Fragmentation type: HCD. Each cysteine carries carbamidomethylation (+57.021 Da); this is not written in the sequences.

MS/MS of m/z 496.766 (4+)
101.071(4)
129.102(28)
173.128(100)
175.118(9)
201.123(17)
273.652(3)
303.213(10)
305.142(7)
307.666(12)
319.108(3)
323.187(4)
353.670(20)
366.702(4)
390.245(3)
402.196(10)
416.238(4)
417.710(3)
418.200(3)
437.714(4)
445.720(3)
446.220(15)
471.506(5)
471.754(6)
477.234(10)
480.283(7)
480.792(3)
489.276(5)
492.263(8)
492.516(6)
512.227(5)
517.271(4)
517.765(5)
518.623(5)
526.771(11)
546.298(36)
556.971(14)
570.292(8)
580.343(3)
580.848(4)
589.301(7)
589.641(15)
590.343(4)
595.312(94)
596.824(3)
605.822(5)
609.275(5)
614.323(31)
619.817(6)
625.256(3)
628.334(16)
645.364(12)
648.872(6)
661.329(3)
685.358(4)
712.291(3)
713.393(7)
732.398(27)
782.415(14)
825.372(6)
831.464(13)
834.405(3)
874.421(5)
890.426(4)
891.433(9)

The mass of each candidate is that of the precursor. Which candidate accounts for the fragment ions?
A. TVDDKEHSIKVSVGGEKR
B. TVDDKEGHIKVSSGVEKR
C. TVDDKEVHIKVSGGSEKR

Candidate A. The b and y ions that match come to 21 for A, 9 for B and 9 for C.

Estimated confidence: 99%
Ion assignments: 173.128 (a2), 595.312 (y16^3), 546.298 (y5), 732.398 (y7), 201.123 (b2), 628.334 (y17^3), 556.971 (y15^3), 831.464 (y8), 645.364 (y6), 303.213 (y2), 175.118 (y1), 492.263 (prec-H2O^4), 480.283 (y9^2), 713.393 (y13^2), 492.516 (prec-H2O^4 isotope), 648.872 (y12^2), 471.754 (y17^4 isotope), 825.372 (b7), 471.506 (y17^4), 518.623 (y14^3), 489.276 (y4), 323.187 (y6^2), 580.848 (y11^2 isotope), 366.702 (y7^2), 416.238 (y8^2), 273.652 (y5^2), 580.343 (y11^2)